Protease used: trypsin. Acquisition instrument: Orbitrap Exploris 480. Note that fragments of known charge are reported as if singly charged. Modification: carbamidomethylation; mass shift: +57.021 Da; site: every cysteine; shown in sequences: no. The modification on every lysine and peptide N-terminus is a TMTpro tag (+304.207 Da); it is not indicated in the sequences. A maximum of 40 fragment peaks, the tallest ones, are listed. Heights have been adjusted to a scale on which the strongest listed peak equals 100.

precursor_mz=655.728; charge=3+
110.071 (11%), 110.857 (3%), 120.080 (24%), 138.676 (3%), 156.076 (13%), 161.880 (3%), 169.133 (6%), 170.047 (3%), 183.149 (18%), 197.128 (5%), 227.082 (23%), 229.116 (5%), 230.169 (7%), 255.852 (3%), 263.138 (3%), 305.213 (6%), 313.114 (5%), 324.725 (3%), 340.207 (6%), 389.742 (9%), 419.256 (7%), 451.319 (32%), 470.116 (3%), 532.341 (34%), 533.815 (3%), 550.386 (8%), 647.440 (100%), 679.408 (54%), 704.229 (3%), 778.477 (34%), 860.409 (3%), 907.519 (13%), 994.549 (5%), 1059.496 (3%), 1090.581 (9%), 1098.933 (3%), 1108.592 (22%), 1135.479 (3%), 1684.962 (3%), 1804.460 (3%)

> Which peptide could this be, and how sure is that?
NLFVESNPIPVK
P(correct): 0.99

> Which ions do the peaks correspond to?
[(647.440, "y3"), (679.408, "b3"), (532.341, "b2"), (778.477, "b4"), (451.319, "y1"), (120.080, "Imm-F"), (1108.592, "b7"), (907.519, "b5"), (1090.581, "b7-H2O"), (550.386, "y2"), (419.256, "b1"), (169.133, "int(PV-CO)"), (305.213, "tag ion"), (229.116, "int(VE)"), (994.549, "b6"), (197.128, "int(PV)")]

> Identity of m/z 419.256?
It is b1 at m/z 419.256: the first residue (N), charge 1+.

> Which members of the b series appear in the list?
b1, b2, b3, b4, b5, b6 and b7.

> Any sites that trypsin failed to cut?
No missed sites.